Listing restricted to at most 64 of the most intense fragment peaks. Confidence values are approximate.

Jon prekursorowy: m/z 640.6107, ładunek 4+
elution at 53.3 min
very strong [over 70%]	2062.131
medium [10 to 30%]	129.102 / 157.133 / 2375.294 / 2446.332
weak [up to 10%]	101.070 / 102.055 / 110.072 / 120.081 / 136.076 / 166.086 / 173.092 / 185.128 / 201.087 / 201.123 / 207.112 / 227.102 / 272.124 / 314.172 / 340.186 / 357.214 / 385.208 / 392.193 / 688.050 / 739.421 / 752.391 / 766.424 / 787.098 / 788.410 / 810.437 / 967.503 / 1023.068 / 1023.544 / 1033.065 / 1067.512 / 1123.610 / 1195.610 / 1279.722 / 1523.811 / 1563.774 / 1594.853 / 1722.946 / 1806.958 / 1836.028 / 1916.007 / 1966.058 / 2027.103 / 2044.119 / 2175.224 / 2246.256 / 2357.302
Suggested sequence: IAEAIPELKASIKKGEDFVKNMK [confident, 99%]
Calculated monoisotopic mass: 2558.4142 Da; Error: -0.2 ppm; Backbone bonds with an ion: 13 of 22; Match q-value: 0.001; Protein: Malate dehydrogenase, mitochondrial (Mdh2, P08249); Organism: Mus musculus; Order not fixed by the main ion series: P6-E7, S11-K13, G15-D17, F18-K20, N21-K23
Peak annotations:
102.06  immonium E
120.08  immonium F
129.10  y1-H2O
157.13  a2
173.09  int(AE-CO)
185.13  b2
201.09  int(AE)
201.12  int(SI)
227.10  int(PE)
272.12  int(AEA)
314.17  b3
340.19  int(IPE)
357.21  a4
385.21  b4
392.19  y3
688.05  y18+++
766.42  y6
1023.07  y18-NH3++
1067.51  y9
1123.61  y20++
1195.61  y10
1523.81  y13
1594.85  y14
1722.95  y15
1836.03  y16
2044.12  y18-H2O
2062.13  y18
2175.22  y19
2246.26  y20
2357.30  y21-H2O
2375.29  y21
2446.33  y22

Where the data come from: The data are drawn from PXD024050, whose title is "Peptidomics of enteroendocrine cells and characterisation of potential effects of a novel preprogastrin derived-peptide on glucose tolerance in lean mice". The sample was taken from Mus musculus. Peptidomics of mouse enteroendocrine cells (FACS-purified NeuroD1/YFP-positive cells), gastrointestinal tissue and primary intestinal culture supernatants to identify novel gut-derived peptides. Designs include regional comparison along the gut, basal versus forskolin/IBMX/glucose-stimulated secretion, and lean versus high fat diet-fed mice. Selected candidate peptides were then tested in vivo for effects on glucose tolerance. Undigested sample; no protease applied. Instrument used: Q Exactive.